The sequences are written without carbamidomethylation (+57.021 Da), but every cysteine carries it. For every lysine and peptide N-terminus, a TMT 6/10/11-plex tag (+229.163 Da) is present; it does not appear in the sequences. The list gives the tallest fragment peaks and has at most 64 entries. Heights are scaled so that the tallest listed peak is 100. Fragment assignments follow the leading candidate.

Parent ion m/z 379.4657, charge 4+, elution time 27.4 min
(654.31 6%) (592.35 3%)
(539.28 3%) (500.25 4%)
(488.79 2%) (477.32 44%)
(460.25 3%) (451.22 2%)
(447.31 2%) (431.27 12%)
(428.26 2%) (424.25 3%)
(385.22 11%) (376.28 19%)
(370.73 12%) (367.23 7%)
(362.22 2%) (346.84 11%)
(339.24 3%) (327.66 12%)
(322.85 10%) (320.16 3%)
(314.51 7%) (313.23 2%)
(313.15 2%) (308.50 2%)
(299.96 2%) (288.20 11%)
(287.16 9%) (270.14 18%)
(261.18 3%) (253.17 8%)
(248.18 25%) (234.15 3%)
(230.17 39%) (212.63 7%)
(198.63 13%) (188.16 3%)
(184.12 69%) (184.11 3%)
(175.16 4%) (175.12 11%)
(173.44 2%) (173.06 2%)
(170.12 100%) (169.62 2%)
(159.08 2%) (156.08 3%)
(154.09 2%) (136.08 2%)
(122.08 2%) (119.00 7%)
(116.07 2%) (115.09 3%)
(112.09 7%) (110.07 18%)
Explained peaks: H immonium (110.07) | R-NH3 immonium (112.09) | internal-GD (173.06) | b1++ (184.12) | b2++ (212.63) | cleaved tag (230.17) | b3++ (270.14) | b6+++ (308.50) | b4++ (327.66) | a1 (339.24) | b7+++ (346.84) | b1 (367.23) | y1 (376.28) | internal-DLR (385.22) | b2 (424.25) | y5++ (431.27) | y2 (477.32) | y6++ (488.79) | internal-DDLR (500.25) | b3 (539.28) | y3 (592.35) | b4 (654.31)
Possible peptides: {"HGDDLRN(+0.98)TK": "secure"}
Modified residues: deamidation on N7; Chemical formula: C58[13C]8H109N17[15N]2O21; Precursor error: +5.4 ppm; Share of listed intensity explained: 53%; Bonds covered: 7 of 8; Observed mass: 1513.834 Da; Residues whose order the peaks leave open: L5-R6

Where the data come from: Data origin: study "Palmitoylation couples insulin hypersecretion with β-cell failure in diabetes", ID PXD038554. The sample analysed here came from Mus musculus. Sample details: material: pancreatic islets; extract: acyl-RAC palmitoylated protein enrichment. Proteins were cut into peptides with trypsin. Mass spectrometer: Q Exactive HF.